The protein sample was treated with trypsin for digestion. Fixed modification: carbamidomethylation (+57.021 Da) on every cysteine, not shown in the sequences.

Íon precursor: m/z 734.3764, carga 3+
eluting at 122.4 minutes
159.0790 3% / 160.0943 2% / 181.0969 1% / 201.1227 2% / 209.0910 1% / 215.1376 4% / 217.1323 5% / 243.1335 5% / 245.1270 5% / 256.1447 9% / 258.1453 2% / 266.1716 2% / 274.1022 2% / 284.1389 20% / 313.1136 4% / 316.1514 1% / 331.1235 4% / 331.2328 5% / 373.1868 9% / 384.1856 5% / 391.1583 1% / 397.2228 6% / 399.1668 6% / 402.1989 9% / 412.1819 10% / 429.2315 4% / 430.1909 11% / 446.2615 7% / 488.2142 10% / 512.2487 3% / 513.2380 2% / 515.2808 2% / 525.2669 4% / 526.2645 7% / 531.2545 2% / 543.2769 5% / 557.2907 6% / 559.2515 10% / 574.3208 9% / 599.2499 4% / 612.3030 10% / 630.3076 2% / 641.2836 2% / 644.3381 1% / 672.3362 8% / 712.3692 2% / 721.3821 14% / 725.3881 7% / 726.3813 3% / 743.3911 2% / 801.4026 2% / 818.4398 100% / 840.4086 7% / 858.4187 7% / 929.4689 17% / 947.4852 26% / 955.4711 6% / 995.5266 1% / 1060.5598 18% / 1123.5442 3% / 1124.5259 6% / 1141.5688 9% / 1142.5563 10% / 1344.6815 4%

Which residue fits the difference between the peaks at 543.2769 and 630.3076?
For a gap of 87.0307, the match is serine (S), with residue mass 87.0320.

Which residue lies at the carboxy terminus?
K (lysine).

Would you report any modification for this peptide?
Modifications to report: none.

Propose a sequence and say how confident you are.
1. DGTGVLSIDPWLEPFQDALK [near certain, 99%]

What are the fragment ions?
mz,ion
818.4398,y7
947.4852,y8
284.1389,PW internal
1060.5598,y9
929.4689,y8-H2O
721.3821,y6
430.1909,b5
559.2515,PFQDA internal
412.1819,b5-H2O
488.2142,PFQD internal
612.3030,b7-H2O
574.3208,y5
256.1447,PW-CO internal
373.1868,PFQ internal
402.1989,a5
672.3362,PFQDAL internal
526.2645,PWLE internal
858.4187,b9
840.4086,b9-H2O
725.3881,b8-H2O
446.2615,y4
955.4711,b10
399.1668,DPW internal
557.2907,y5-NH3
397.2228,PWL internal
217.1323,PF-CO internal
543.2769,b6
331.2328,y3
245.1270,PF internal
243.1335,LE internal
429.2315,y4-NH3
525.2669,b6-H2O
313.1136,b4-H2O
331.1235,b4
215.1376,LE-CO internal
512.2487,IDPW internal
1123.5442,b11-H2O
201.1227,LS internal
801.4026,y7-NH3
515.2808,a6
630.3076,b7
274.1022,b3
743.3911,b8
258.1453,TGV internal
316.1514,SID internal
391.1583,FQD internal

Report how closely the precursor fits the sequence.
The calculated m/z equals 734.3757; accordingly, the error equals +1.0 ppm.

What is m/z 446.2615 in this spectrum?
mz=446.2615; ion=y4; description=the last 4 residues (DALK), charge 1+

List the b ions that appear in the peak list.
b3, b4, b5, b6, b7, b8, b9 and b10.